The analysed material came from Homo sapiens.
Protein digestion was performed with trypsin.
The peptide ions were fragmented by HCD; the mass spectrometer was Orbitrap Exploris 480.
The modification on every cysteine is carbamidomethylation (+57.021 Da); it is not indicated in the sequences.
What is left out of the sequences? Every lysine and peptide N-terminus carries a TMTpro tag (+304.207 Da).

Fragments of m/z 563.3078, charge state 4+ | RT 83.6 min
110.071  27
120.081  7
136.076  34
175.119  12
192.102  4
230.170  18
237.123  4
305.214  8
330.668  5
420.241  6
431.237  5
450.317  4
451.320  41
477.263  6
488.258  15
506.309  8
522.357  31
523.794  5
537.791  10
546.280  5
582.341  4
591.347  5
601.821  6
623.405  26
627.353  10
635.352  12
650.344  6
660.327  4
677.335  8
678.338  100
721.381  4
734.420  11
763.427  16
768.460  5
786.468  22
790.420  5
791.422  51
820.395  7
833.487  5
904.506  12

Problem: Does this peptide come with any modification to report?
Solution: No, none.

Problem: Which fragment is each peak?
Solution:
175.119: y1
506.309: y4
635.352: y5
734.420: y6
833.487: y7
627.353: b3
431.237: b5++
488.258: b6++
537.791: b7++
601.821: b8++
110.071: H immonium
120.081: F immonium
305.214: cleaved tag

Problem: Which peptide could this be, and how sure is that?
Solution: {"ANHPHNVQSQVVEAFIR": "confident, 99%"}
Probable second peptide in the scan: DGSNIIYTAK (3+, m/z 563.99): y1 451.320, b2 477.263, y2 522.357, y3 623.405, b4 678.338, y4 786.468, b5 791.422, b6 904.506